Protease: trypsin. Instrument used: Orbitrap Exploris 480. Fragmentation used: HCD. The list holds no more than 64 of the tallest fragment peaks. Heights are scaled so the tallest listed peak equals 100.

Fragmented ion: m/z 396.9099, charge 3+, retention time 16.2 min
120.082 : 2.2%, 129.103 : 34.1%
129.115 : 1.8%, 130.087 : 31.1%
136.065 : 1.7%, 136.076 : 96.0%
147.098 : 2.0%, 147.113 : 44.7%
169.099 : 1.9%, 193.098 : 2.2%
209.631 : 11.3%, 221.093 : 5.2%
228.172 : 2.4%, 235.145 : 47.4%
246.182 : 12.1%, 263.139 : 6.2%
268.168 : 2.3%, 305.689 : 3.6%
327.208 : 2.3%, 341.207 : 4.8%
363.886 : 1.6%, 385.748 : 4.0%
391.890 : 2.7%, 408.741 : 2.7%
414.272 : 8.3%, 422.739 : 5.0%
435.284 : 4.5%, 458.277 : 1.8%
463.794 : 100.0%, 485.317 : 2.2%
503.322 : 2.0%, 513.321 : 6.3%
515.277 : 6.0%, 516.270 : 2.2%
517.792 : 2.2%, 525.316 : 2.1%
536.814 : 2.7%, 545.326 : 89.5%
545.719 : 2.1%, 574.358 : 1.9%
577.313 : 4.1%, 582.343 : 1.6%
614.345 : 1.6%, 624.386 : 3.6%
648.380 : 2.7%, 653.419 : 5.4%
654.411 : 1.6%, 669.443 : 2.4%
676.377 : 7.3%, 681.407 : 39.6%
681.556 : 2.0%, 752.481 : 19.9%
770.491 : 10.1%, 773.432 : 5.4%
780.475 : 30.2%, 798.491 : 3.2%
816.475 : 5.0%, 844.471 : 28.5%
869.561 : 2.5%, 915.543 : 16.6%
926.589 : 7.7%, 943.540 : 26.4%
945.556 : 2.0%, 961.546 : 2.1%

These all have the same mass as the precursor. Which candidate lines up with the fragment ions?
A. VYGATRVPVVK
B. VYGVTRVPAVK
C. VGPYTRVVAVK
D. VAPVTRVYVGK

Option B, VYGVTRVPAVK.

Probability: 99%
Peak annotations:
129.103  y1-H2O+
129.115  immonium R
130.087  y1-NH3+
136.076  immonium Y
147.113  y1+
169.099  int PA
193.098  int YG-CO
221.093  int YG
228.172  y2-H2O+
235.145  a2+
246.182  y2+
263.139  b2+
268.168  int VPA
363.886  y10+++
385.748  y7++
414.272  y4+
435.284  y8++
463.794  y9++
536.814  y10-NH3++
545.326  y10++
669.443  y6+
676.377  b6+
752.481  y7-H2O+
770.491  y7+
869.561  y8+
915.543  a9+
926.589  y9+
943.540  b9+